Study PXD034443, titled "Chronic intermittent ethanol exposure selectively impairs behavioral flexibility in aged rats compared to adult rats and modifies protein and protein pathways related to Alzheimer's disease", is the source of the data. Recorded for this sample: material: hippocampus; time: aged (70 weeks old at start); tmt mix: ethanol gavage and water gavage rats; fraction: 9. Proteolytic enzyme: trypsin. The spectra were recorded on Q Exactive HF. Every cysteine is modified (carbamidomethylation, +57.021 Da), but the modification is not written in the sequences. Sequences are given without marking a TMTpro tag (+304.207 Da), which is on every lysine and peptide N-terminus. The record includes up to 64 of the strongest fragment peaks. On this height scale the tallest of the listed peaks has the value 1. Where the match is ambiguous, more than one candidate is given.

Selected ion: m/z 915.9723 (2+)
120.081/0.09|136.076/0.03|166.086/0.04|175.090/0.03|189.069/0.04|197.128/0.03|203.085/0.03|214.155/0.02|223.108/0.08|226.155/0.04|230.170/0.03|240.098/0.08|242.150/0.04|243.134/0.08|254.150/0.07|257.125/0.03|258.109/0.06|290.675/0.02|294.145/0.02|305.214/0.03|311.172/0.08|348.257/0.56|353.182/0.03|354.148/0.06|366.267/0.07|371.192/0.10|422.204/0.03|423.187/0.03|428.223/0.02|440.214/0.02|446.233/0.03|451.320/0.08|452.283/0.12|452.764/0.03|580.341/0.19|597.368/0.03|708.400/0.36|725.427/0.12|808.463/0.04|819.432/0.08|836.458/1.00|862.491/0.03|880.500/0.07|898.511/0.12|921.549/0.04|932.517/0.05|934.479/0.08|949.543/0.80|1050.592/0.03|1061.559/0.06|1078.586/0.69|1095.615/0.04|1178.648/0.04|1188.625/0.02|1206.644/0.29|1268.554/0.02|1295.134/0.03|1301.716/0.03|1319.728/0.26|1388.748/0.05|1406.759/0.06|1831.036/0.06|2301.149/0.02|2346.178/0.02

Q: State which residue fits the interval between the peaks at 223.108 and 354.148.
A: The gap is 131.040, which matches methionine (M), residue mass 131.040.

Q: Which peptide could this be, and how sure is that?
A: FQQQLEQLSAMGF - 99%

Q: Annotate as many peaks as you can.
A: 166.086 is y1, 223.108 is y2, 354.148 is y3, 452.283 is b1, 580.341 is b2, 708.400 is b3, 836.458 is b4, 949.543 is b5, 1078.586 is b6, 1206.644 is b7, 1319.728 is b8, 1406.759 is b9, 819.432 is b4-NH3, 932.517 is b5-NH3, 1061.559 is b6-NH3, 1188.625 is b7-H2O, 1301.716 is b8-H2O, 1388.748 is b9-H2O, 808.463 is a4, 921.549 is a5, 1050.592 is a6, 1178.648 is a7, 175.090 is int. AM-CO, 189.069 is int. MG, 203.085 is int. AM, 214.155 is int. QL-CO, 240.098 is int. EQ-H2O, 242.150 is int. QL, 243.134 is int. LE, 257.125 is int. QQ, 258.109 is int. EQ, 353.182 is int. QLE-H2O, 371.192 is int. QLE, 120.081 is immonium F, 305.214 is cleaved tag

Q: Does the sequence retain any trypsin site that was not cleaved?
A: The peptide contains none.

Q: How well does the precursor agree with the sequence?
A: The theoretical value, m/z 915.9726, yields a relative error of -0.3 ppm.

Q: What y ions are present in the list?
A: y1, y2 and y3.